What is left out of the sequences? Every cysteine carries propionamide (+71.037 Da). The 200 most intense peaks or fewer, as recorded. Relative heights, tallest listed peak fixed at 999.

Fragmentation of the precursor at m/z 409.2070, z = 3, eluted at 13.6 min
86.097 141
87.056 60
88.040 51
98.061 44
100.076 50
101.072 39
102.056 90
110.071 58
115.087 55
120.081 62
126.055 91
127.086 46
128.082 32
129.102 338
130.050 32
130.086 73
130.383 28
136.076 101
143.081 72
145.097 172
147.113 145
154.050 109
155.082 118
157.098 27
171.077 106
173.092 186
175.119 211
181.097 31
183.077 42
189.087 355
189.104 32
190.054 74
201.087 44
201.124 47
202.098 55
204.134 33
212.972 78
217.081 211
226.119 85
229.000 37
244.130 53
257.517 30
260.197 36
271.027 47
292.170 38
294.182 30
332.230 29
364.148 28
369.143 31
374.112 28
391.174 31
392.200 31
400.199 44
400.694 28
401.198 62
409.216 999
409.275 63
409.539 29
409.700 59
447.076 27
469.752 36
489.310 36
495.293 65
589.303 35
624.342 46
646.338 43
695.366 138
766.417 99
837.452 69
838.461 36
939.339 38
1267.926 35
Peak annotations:
ion	m/z
y1	147.113
y2	204.134
y3	332.230
y4	495.293
y5	624.342
y6	695.366
y7	766.417
y8	837.452
y9(2+)	469.752
b2	217.081
y1-18	129.102
y1-17	130.086
a2	189.087
internal ATA-18	226.119
internal ATA	244.130
internal AEY	364.148
imm(E)	102.056
imm(Y)	136.076
y8 isotope	838.461
Top candidate: SEATAAAEYKGK
Certainty: 99%
PTMs: none
Formula: C52H84N14O20
Error: +0.4 ppm
Matched intensity: 33%
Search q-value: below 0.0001
Protein: Phosphoenolpyruvate carboxykinase, cytosolic [GTP] (PCK1, Q8HYZ4)
Taxon: Bos taurus
Precursor neutral mass: 1224.599 Da

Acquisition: The biological material was derived from Bos taurus. For digestion, trypsin was used. Recorded on Q Exactive HF.